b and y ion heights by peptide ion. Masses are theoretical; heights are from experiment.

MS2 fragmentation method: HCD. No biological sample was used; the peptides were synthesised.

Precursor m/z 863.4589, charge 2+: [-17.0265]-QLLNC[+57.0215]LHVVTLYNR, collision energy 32
175.119 (rel. 19) = y1
289.162 (rel. 13) = y2
338.207 (rel. 18) = b3
501.280 (rel. 23) = y8²⁺
565.309 (rel. 17) = y4
612.281 (rel. 59) = b5
637.850 (rel. 10) = b11²⁺
666.357 (rel. 59) = y5
694.859 (rel. 18) = y11²⁺
725.365 (rel. 3) = b6
751.401 (rel. 11) = y12²⁺
765.425 (rel. 100) = y6
862.424 (rel. 55) = b7
961.492 (rel. 30) = b8
1001.553 (rel. 92) = y8
1060.561 (rel. 20) = b9
1114.637 (rel. 22) = y9
1161.609 (rel. 5) = b10
1274.667 (rel. 12) = y10
1388.710 (rel. 7) = y11

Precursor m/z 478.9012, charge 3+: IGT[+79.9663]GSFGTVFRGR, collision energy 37
171.113 (rel. 16) = b2
175.119 (rel. 38) = y1
232.140 (rel. 14) = y2
317.693 (rel. 7) = y5²⁺
352.127 (rel. 5) = b3
368.217 (rel. 6) = y6²⁺
396.727 (rel. 56) = y7²⁺
470.262 (rel. 50) = y8²⁺
513.778 (rel. 47) = y9²⁺
535.310 (rel. 12) = y4
542.288 (rel. 100) = y10²⁺
634.378 (rel. 7) = y5
735.426 (rel. 5) = y6
792.448 (rel. 12) = y7
939.516 (rel. 4) = y8

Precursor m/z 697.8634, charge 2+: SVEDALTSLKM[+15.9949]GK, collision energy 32
147.113 (rel. 15) = y1
187.108 (rel. 90) = b2
204.134 (rel. 15) = y2
316.150 (rel. 16) = b3
351.170 (rel. 36) = y3
390.718 (rel. 4) = y7²⁺
431.177 (rel. 23) = b4
447.260 (rel. 4) = y8²⁺
479.265 (rel. 31) = y4
482.778 (rel. 15) = y9²⁺
502.214 (rel. 28) = b5
540.292 (rel. 15) = y10²⁺
592.349 (rel. 16) = y5
596.300 (rel. 14) = b11²⁺
604.813 (rel. 47) = y11²⁺
615.298 (rel. 4) = b6
654.347 (rel. 8) = y12²⁺
679.381 (rel. 46) = y6
780.428 (rel. 100) = y7
803.378 (rel. 2) = b8
893.512 (rel. 46) = y8
964.550 (rel. 28) = y9
1079.577 (rel. 32) = y10
1191.593 (rel. 7) = b11
1208.619 (rel. 42) = y11
1248.614 (rel. 4) = b12

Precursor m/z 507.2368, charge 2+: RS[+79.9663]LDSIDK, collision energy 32
147.113 (rel. 74) = y1
262.140 (rel. 100) = y2
320.129 (rel. 2) = b5²⁺
324.107 (rel. 10) = b2
375.224 (rel. 6) = y3
462.256 (rel. 35) = y4
552.218 (rel. 28) = b4
577.283 (rel. 4) = y5
639.250 (rel. 23) = b5
690.367 (rel. 5) = y6
867.361 (rel. 19) = b7

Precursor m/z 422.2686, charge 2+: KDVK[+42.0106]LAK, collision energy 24
147.113 (rel. 51) = y1
218.150 (rel. 14) = y2
244.129 (rel. 5) = b2
331.234 (rel. 7) = y3
343.198 (rel. 3) = b3
501.340 (rel. 10) = y4
513.303 (rel. 3) = b4
600.408 (rel. 31) = y5
626.387 (rel. 13) = b5
697.424 (rel. 31) = b6
715.435 (rel. 100) = y6